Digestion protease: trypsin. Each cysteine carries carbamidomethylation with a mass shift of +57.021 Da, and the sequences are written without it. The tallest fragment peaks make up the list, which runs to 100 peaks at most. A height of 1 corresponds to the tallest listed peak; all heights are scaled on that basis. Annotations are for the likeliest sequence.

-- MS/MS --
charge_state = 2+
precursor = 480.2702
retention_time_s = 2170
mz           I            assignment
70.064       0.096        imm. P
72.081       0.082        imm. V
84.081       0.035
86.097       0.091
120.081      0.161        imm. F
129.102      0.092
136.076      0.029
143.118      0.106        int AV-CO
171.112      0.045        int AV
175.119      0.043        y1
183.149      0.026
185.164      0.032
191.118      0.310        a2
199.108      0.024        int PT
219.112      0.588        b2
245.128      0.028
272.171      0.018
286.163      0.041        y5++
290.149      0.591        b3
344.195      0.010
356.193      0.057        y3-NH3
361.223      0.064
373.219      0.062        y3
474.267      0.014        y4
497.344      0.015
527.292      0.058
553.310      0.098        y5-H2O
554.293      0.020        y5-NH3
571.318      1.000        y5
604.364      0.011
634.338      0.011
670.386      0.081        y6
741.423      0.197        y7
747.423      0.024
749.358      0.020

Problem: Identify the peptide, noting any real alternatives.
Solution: AFAVPTPTR - very high

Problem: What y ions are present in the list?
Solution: y1, y3, y4, y5, y6 and y7.

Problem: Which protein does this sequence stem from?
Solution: SepB protein (SMACR_00002, A0A8S8ZIQ2), residues 205 to 213.

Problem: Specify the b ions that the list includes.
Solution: b2 and b3.